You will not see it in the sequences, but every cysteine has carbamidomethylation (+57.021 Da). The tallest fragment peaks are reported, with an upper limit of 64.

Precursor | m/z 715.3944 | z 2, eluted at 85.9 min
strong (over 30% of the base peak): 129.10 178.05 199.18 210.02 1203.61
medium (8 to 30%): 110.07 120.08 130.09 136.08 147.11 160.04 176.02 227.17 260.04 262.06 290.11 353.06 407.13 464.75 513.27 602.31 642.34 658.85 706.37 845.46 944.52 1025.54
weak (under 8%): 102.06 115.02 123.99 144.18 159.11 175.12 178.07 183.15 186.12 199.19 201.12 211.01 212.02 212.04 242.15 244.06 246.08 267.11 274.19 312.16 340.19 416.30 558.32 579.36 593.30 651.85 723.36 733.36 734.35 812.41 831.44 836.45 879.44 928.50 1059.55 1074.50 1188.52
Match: LIGSDVEHYIRK
Probability: 0.99
Not ruled out: n/a
Elemental formula: C64H104N18O19
Theoretical neutral mass: 1428.7725 Da
Share of listed intensity explained: 40%
Backbone bonds with an ion: 8 of 11
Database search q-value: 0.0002
Measured neutral mass: 1428.774 Da
Order not fixed by the main ion series: G3-S4, E7-H8, I10-R11
Interpreted peaks:
199.18 → a(2)
129.10 → y(1)-H2O
1203.61 → y(10)
602.31 → y(10)++
658.85 → y(11)++
110.07 → H immonium
845.46 → y(6)
147.11 → y(1)
130.09 → y(1)-NH3
136.08 → Y immonium
642.34 → b(11)++
944.52 → y(7)
706.37 → precursor-H2O++
227.17 → b(2)
579.36 → y(4)
1059.55 → y(8)
416.30 → y(3)
593.30 → y(10)-H2O++
102.06 → E immonium

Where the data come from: Organism(s): Arabidopsis thaliana. Conditions of this sample: strain: Col-0; material: flower buds. Digestion of the proteins employed trypsin. The spectra were recorded on Q Exactive.